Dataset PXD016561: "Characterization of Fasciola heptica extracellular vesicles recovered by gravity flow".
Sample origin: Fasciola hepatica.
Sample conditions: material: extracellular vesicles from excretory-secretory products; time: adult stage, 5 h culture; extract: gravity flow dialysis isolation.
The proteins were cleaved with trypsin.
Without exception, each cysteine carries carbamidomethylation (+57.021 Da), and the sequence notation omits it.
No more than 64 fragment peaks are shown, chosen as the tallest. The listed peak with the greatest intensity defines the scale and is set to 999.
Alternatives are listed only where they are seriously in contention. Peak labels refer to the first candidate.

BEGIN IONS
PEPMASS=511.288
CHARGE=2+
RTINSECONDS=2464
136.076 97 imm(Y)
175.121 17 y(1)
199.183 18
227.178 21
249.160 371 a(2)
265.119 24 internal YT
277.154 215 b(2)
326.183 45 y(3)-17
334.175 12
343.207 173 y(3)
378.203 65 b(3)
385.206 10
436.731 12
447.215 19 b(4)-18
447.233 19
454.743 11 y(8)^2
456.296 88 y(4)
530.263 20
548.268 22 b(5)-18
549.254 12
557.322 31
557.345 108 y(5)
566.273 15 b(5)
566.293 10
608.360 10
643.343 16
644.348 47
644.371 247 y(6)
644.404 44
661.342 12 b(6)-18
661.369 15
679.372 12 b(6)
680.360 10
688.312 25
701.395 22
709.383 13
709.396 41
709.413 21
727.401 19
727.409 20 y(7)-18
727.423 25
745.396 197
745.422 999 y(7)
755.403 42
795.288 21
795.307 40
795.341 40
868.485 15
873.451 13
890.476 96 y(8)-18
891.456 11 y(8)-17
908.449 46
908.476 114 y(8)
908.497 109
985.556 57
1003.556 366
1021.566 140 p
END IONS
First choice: IYTSTIPAR
Confidence: firm
Modified residues: none | Backbone bonds with an ion: 7 of 8 | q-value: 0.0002 | Protein match: CUB domain-containing protein (D915_001440, A0A4E0S3I2) | Position in protein: 123-131 | Protein's organism: Fasciola hepatica